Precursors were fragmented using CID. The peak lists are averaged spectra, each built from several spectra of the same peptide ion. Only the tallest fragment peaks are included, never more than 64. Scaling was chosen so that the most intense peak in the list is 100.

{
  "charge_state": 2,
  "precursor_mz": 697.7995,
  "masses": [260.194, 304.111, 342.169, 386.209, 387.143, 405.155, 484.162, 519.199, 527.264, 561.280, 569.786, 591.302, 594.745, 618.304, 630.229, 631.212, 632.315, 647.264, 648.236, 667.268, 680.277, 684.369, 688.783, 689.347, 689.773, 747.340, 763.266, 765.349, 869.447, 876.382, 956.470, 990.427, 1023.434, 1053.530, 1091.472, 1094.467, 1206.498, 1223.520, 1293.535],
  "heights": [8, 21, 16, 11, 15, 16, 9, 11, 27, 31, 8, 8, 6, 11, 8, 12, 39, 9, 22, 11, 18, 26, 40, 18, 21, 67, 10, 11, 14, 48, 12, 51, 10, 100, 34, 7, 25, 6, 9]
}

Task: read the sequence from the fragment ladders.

For precursor m/z 697.7995 and charge 2+: neutral mass 1393.584 Da.

The y ladder begins at 19.018 (water plus a proton) and is read from the C-terminus:
y2 260.194: +241.176 = a gap consistent with K + L/I
y? 561.280: +301.086 = a gap, left open
y? 632.315: +71.035 = A
y? 747.340: +115.025 = D
y? 876.382: +129.042 = E
y? 990.427: +114.045 = N
y? 1091.472: +101.045 = T
y? 1206.498: +115.026 = D
y? 1293.535: +87.037 = S
MH+ - last y ion: 101.06 = T

b ladder (N-terminus first), start = proton (1.007):
b? 304.111: +303.104 = a gap, left open
b? 405.155: +101.044 = T
b? 519.199: +114.044 = N
b? 648.236: +129.037 = E
b? 763.266: +115.030 = D

What the steps support is TSDTNEDA(301.086 Da)(241.176 Da); they leave the rest open.

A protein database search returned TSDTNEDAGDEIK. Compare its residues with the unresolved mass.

The gap of 301.086 is GDE, calculated 301.091.
The gap of 241.176 is IK, calculated 241.179.
Calculated mass 1393.584 Da; observed 1393.584 Da.

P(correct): 99%
Assigned peaks:
  260.19 y2
  304.11 b3
  387.14 b4-H2O
  405.16 b4
  519.20 b5
  561.28 y5
  594.75 y11-H2O^2
  630.23 b6-H2O
  631.21 b6-NH3
  632.32 y6
  647.26 y12^2
  648.24 b6
  688.78 p-H2O^2
  747.34 y7
  763.27 b7
  876.38 y8
  990.43 y9
  1091.47 y10
  1206.50 y11
  1293.54 y12